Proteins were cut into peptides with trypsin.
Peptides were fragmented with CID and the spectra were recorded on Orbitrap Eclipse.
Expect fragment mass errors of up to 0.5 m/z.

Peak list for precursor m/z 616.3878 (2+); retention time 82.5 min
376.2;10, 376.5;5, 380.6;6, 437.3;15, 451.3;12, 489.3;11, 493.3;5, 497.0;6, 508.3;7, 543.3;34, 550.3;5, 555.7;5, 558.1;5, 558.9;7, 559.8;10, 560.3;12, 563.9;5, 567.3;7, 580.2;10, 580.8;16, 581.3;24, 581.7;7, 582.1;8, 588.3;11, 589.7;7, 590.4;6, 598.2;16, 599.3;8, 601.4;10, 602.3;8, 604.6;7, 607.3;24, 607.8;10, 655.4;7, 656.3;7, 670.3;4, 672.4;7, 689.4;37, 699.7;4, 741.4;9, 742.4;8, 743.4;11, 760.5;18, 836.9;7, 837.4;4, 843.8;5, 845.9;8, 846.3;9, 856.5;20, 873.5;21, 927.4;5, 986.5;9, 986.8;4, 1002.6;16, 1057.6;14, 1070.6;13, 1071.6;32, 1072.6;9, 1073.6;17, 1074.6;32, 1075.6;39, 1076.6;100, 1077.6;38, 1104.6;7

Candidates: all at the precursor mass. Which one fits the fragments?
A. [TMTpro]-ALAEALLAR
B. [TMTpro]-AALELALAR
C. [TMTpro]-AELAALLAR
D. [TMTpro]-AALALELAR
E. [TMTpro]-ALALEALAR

[TMTpro]-ALAEALLAR, option A. Looking at matched b and y ions, we get 12 for A, 9 for B, 8 for C, 8 for D and 10 for E.

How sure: near certain, 99%
Annotated peaks: 543.3 is y5; 672.4 is y6; 743.4 is y7; 856.5 is y8; 376.2 is b1; 489.3 is b2; 560.3 is b3; 689.4 is b4; 760.5 is b5; 873.5 is b6; 986.5 is b7; 1057.6 is b8; 655.4 is y6-NH3; 607.3 is parent-H2O^2